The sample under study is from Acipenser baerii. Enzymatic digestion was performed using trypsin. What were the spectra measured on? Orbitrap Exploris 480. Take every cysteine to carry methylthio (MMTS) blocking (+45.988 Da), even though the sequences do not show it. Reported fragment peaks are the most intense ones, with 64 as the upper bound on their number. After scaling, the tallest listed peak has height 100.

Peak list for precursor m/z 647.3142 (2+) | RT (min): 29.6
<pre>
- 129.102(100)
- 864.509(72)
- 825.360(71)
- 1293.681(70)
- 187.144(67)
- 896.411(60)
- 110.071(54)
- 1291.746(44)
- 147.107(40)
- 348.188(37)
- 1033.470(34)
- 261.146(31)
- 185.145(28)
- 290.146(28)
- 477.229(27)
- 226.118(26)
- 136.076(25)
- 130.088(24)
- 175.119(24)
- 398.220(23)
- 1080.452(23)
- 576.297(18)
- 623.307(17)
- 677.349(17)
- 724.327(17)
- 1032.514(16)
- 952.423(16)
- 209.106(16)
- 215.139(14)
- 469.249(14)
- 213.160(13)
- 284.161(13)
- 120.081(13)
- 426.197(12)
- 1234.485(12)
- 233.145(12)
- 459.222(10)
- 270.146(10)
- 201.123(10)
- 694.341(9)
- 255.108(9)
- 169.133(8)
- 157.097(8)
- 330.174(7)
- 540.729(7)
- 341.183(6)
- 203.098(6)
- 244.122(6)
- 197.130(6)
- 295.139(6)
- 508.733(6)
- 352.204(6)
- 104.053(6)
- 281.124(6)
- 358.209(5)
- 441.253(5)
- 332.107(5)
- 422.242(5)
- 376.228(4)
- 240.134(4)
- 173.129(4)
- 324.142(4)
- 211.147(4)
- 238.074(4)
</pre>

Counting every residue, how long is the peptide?
It contains 11 residues.

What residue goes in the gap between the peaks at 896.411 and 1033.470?
The spacing comes out at 137.059. That corresponds to histidine (H), residue mass 137.059.

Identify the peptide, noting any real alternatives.
LFHATFATDDR
Probability: 0.99

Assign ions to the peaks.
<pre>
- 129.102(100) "none"
- 864.509(72) "none"
- 825.360(71) "none"
- 1293.681(70) "none"
- 187.144(67) "none"
- 896.411(60) "y8"
- 110.071(54) "H immonium"
- 1291.746(44) "none"
- 147.107(40) "none"
- 348.188(37) "none"
- 1033.470(34) "y9"
- 261.146(31) "none"
- 185.145(28) "none"
- 290.146(28) "y2"
- 477.229(27) "none"
- 226.118(26) "none"
- 136.076(25) "none"
- 130.088(24) "none"
- 175.119(24) "y1"
- 398.220(23) "b3"
- 1080.452(23) "none"
- 576.297(18) "none"
- 623.307(17) "none"
- 677.349(17) "none"
- 724.327(17) "y6"
- 1032.514(16) "none"
- 952.423(16) "none"
- 209.106(16) "none"
- 215.139(14) "none"
- 469.249(14) "b4"
- 213.160(13) "none"
- 284.161(13) "none"
- 120.081(13) "F immonium"
- 426.197(12) "none"
- 1234.485(12) "none"
- 233.145(12) "none"
- 459.222(10) "none"
- 270.146(10) "none"
- 201.123(10) "none"
- 694.341(9) "none"
- 255.108(9) "none"
- 169.133(8) "none"
- 157.097(8) "none"
- 330.174(7) "none"
- 540.729(7) "none"
- 341.183(6) "none"
- 203.098(6) "none"
- 244.122(6) "none"
- 197.130(6) "none"
- 295.139(6) "none"
- 508.733(6) "none"
- 352.204(6) "none"
- 104.053(6) "none"
- 281.124(6) "none"
- 358.209(5) "none"
- 441.253(5) "none"
- 332.107(5) "TDD internal"
- 422.242(5) "none"
- 376.228(4) "none"
- 240.134(4) "none"
- 173.129(4) "none"
- 324.142(4) "none"
- 211.147(4) "none"
- 238.074(4) "none"
</pre>

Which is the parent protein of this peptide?
Enoyl-CoA hydratase, mitochondrial (EOD39_8837, A0A662YXZ5, Acipenser ruthenus), residues 361 to 371; number of other genes with the same peptide: 1.